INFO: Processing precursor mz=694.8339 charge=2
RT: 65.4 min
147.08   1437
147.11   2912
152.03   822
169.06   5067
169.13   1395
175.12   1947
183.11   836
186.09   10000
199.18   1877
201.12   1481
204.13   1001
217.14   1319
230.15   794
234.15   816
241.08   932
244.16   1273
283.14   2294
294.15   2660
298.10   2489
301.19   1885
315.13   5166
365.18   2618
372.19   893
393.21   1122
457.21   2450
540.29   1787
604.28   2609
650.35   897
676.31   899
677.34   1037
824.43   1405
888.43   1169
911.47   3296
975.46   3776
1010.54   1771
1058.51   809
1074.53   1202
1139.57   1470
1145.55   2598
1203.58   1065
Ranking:
1. GQEVSGNIFYM[Oxidation]K - strong
Formula: C61H93N15O20S | Matched intensity: 65% | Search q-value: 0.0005 | Protein's organism: Bombyx mori | Measured neutral mass: 1387.653 Da | Order not shown by the fragments: G1-Q2, G6-I8
Fragment matches: 147.11 is y1; 294.15 is y2; 457.21 is y3; 604.28 is y4; 888.43 is y7; 975.46 is y8; 1074.53 is y9; 1203.58 is y10; 186.09 is b2; 315.13 is b3; 230.15 is y2-64; 393.21 is y3-64; 540.29 is y4-64; 824.43 is y7-64; 911.47 is y8-64; 1010.54 is y9-64; 1139.57 is y10-64; 169.06 is b2-17; 298.10 is b3-17; 372.19 is internal SGNI

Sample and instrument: The sample comes from Bombyx mori. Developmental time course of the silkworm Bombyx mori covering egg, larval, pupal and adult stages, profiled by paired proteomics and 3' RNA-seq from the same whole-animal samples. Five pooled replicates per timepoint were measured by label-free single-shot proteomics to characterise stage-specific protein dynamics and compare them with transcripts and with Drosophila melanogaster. Sample details: material: whole animal; time: egg, freshly laid (white); stage: egg. enzyme=trypsin. Which instrument and fragmentation? Orbitrap Exploris 480 and HCD.